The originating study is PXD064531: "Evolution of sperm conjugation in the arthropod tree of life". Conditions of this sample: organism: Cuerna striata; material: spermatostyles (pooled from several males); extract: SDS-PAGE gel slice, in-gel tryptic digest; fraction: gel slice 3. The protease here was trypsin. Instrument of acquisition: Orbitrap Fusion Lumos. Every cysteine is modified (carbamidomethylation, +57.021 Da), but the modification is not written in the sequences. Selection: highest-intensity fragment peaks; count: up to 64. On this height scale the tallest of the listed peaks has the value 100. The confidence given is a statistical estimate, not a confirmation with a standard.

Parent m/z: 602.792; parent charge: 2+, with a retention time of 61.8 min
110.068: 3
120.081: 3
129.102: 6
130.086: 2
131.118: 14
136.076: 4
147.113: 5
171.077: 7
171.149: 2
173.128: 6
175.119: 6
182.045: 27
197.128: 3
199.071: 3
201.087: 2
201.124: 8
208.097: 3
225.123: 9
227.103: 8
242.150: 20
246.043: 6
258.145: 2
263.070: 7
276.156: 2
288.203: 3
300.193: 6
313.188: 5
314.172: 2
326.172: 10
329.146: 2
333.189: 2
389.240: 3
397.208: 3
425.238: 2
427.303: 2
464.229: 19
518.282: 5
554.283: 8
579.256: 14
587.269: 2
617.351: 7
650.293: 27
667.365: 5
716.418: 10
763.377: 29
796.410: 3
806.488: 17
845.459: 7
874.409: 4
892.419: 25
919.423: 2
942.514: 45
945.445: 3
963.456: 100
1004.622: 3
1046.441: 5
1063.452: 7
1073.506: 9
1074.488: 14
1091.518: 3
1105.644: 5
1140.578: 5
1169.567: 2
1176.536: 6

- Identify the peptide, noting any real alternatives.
  DM[Oxidation]PEVVELEK
Match probability: 0.99

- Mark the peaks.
  y1-H2O+	129.10
y1-NH3+	130.09
y1+	147.11
b2-CH4SO+	199.07
y2-H2O+	258.15
b2+	263.07
y2+	276.16
y3+	389.24
y4+	518.28
y5+	617.35
y6+	716.42
y7+	845.46
y8+	942.51
Likely co-fragmented peptide: LQAELADMTGR (2+, m/z 602.80): y1+ 175.12, b2+ 242.15, b3+ 313.19, y3+ 333.19, y4+ 464.23, y5+ 579.26, y6+ 650.29, y7+ 763.38, y8+ 892.42, y9+ 963.46, y10+ 1091.52